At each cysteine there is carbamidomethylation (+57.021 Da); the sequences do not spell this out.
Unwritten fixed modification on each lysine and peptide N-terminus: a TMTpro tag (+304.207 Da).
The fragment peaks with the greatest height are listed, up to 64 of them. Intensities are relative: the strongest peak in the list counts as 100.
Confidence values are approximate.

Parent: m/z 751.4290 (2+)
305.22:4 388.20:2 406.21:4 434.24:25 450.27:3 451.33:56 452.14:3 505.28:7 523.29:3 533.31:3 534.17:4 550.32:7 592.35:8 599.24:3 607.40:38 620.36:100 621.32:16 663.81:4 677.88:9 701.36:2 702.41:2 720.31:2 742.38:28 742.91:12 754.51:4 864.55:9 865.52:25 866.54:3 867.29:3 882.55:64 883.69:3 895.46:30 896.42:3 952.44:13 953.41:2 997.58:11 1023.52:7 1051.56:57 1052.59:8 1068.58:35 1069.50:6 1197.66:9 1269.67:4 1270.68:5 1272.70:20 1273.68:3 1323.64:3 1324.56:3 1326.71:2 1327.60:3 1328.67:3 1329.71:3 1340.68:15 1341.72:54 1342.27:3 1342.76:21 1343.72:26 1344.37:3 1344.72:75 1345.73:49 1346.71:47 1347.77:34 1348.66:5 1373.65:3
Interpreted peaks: {"451.33": "y1 +K", "550.32": "y2 +V", "607.40": "y3 +G", "754.51": "y4 +F", "882.55": "y5 +Q", "997.58": "y6 +D", "1068.58": "y7 +A", "434.24": "b1 +E", "505.28": "b2 +A", "620.36": "b3 +D", "895.46": "b5 +QF", "952.44": "b6 +G", "1051.56": "b7 +V", "533.31": "y2-NH3", "864.55": "y5-H2O", "865.52": "y5-NH3", "406.21": "a1", "592.35": "a3", "1023.52": "a7", "742.38": "precursor-H2O²⁺", "452.14": "y1 13C", "621.32": "b3 13C", "866.54": "y5-NH3 13C", "883.69": "y5 13C", "896.42": "b5 13C", "953.41": "b6 13C", "1052.59": "b7 13C", "1069.50": "y7 13C"}
Candidate sequences:
* EADQFGVK (0.99)
Modified residues: only the fixed ones | Monoisotopic mass: 1500.8433 Da | Matched intensity: 56% | Bonds covered: 7 of 7 | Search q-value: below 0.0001 | Protein match: Dihydrolipoyl dehydrogenase (KY5_2165, A0A291Q6R6) | Organism: Streptomyces formicae | Residues the ladder does not order: none

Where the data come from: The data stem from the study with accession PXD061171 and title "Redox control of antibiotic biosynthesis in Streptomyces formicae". The biological source of the sample is Streptomyces formicae. Conditions of this sample: material: whole-cell biomass; medium: SFM agar; time: 5 days growth. Proteins were digested with trypsin. The instrument was Orbitrap Eclipse, and the fragmentation method was CID. MS2 resolution: low (0.5 m/z tolerance).